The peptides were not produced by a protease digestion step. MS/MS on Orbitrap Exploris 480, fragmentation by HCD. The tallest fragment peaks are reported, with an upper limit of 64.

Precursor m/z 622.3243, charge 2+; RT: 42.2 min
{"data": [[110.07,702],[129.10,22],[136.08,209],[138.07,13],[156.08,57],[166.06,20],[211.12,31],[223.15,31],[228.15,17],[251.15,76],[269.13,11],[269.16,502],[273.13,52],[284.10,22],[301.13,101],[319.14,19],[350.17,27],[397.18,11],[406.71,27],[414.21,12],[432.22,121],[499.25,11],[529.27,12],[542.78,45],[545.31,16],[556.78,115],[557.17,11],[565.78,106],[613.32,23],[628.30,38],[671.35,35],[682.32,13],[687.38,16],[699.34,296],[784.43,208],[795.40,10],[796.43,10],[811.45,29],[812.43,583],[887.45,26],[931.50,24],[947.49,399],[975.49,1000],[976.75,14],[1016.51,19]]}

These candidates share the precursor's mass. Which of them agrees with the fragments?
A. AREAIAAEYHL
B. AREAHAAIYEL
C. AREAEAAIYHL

AREAEAAIYHL, labeled C.

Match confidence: 99%
What each peak is: 269.16 [y2], 432.22 [y3], 545.31 [y4], 687.38 [y6], 1016.51 [y9], 228.15 [b2], 628.30 [b6], 699.34 [b7], 350.17 [b7^2], 812.43 [b8], 406.71 [b8^2], 975.49 [b9], 556.78 [b10^2], 251.15 [y2-18], 414.21 [y3-18], 211.12 [b2-17], 682.32 [b7-17], 795.40 [b8-17], 671.35 [a7], 784.43 [a8], 947.49 [a9], 613.32 [precursor-18^2], 273.13 [int YH-28], 301.13 [int YH], 110.07 [Imm-H], 136.08 [Imm-Y]